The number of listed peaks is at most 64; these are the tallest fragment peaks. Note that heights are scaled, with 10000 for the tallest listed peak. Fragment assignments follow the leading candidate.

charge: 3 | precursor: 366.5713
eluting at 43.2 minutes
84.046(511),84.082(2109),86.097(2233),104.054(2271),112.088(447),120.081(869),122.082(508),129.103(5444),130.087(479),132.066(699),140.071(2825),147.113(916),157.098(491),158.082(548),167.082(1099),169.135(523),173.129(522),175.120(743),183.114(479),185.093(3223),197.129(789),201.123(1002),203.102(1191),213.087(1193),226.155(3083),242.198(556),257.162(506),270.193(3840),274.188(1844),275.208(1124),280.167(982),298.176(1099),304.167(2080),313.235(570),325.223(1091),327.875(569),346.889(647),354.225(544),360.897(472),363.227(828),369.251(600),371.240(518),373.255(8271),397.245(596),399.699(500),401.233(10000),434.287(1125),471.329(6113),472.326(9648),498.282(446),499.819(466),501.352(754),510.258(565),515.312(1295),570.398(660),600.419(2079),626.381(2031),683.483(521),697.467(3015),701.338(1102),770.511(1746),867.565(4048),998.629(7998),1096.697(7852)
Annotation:
- 274.188: y2
- 373.255: y3
- 472.326: y4
- 600.419: y5
- 697.467: y6
- 270.193: b2
- 401.233: b3
- 201.123: b3²⁺
- 498.282: b4
- 626.381: b5
- 363.227: b6²⁺
- 257.162: y2-NH3
- 354.225: b6-H2O²⁺
- 242.198: a2
- 360.897: parent-NH3³⁺
- 226.155: int PK
- 325.223: int PKV
- 84.082: imm(K-NH3)
- 86.097: imm(L/I)
- 104.054: imm(M)
- 112.088: imm(R-NH3)
Best hit: RLMPKVVRV, probability 0.99
Theoretical neutral mass: 1096.6903 Da
Bonds covered: 6 of 8
Protein match: RILP-like protein 1 (RILPL1, Q5EBL4)
Position in protein: 52-60
Precursor neutral mass: 1096.692 Da

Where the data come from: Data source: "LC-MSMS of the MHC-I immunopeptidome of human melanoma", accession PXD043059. Organism: Homo sapiens. Sample conditions: extract: MHC class I immunoprecipitated peptides. Sample preparation did not include digestion with a protease. Instrument = orbitrap.